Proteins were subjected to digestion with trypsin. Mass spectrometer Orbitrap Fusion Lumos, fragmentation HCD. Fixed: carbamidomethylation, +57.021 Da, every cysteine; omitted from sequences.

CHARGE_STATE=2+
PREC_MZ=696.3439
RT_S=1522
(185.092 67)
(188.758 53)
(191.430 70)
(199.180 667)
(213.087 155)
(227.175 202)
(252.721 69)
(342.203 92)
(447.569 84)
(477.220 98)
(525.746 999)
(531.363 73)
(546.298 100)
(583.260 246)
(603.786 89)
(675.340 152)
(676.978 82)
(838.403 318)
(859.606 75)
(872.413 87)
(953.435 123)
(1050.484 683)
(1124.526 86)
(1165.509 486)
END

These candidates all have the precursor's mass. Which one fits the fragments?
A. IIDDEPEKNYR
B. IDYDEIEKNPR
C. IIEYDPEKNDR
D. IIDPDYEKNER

IIDPDYEKNER, candidate D.

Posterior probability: 0.99
Ion assignments: 185.092 DP-CO internal, 199.180 a(2), 213.087 DP internal, 227.175 b(2), 342.203 b(3), 477.220 y(7)++, 525.746 y(8)++, 546.298 y(4), 583.260 y(9)++, 675.340 y(5), 838.403 y(6), 953.435 y(7), 1050.484 y(8), 1165.509 y(9)